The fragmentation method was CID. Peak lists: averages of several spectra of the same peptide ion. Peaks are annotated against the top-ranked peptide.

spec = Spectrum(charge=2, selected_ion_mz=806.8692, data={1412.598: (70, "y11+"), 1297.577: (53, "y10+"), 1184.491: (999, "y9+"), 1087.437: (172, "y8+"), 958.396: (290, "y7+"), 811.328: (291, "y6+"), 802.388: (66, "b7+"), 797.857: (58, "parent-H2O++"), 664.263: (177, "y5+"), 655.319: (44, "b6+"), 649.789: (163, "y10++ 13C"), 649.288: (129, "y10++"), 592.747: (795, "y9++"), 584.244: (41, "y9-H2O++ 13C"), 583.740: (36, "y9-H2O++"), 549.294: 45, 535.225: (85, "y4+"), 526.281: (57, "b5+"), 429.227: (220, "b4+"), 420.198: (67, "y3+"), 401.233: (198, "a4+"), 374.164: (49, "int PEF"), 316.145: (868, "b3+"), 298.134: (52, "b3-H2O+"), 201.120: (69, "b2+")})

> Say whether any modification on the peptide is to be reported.
No modifications to list.

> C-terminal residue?
Arginine, symbol R.

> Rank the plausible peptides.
{"SIDLPEFFEDNMR": 0.99}

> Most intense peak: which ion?
The ion y9+ gives the peak at m/z 1184.491; it corresponds to the last 9 residues (PEFFEDNMR), charge 1+.